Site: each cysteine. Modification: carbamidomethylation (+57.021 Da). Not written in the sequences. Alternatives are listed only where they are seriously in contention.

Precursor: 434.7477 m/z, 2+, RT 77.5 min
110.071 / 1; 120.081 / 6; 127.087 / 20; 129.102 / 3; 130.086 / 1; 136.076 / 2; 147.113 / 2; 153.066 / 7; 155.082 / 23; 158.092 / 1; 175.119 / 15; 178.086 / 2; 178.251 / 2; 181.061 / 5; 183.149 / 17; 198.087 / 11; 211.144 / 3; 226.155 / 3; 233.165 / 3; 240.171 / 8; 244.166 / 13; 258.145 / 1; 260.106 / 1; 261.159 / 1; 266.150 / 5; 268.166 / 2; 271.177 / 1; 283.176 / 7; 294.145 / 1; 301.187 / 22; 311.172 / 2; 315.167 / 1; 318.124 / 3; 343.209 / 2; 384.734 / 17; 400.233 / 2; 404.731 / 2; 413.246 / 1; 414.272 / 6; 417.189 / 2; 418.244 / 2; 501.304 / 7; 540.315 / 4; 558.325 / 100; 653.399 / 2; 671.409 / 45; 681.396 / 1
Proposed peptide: (carb)-GPIGSIGPK (0.75)
Precursor neutral mass: 867.481 Da
Assigned peaks:
110.071 / 1 ?; 120.081 / 6 ?; 127.087 / 20 internal-GP-CO; 129.102 / 3 y1-H2O; 130.086 / 1 y1-NH3; 136.076 / 2 ?; 147.113 / 2 y1; 153.066 / 7 ?; 155.082 / 23 internal-GP; 158.092 / 1 ?; 175.119 / 15 ?; 178.086 / 2 ?; 178.251 / 2 ?; 181.061 / 5 ?; 183.149 / 17 internal-PI-CO; 198.087 / 11 b2; 211.144 / 3 internal-PI; 226.155 / 3 y2-H2O; 233.165 / 3 ?; 240.171 / 8 ?; 244.166 / 13 y2; 258.145 / 1 internal-IGS; 260.106 / 1 ?; 261.159 / 1 ?; 266.150 / 5 ?; 268.166 / 2 internal-PIG; 271.177 / 1 ?; 283.176 / 7 a3; 294.145 / 1 ?; 301.187 / 22 y3; 311.172 / 2 b3; 315.167 / 1 internal-GSIG; 318.124 / 3 ?; 343.209 / 2 ?; 384.734 / 17 y8 2+; 400.233 / 2 ?; 404.731 / 2 ?; 413.246 / 1 ?; 414.272 / 6 y4; 417.189 / 2 ?; 418.244 / 2 ?; 501.304 / 7 y5; 540.315 / 4 y6-H2O; 558.325 / 100 y6; 653.399 / 2 y7-H2O; 671.409 / 45 y7; 681.396 / 1 ?

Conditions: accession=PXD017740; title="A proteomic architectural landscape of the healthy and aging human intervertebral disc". Organism: Homo sapiens. Conditions of this sample: material: intervertebral disc; extract: 4M guanidine hydrochloride extract, tryptic peptides; fraction: high pH reversed-phase fraction 2. enzyme=trypsin. The instrument in this experiment was Orbitrap Fusion Lumos; ions were fragmented by HCD.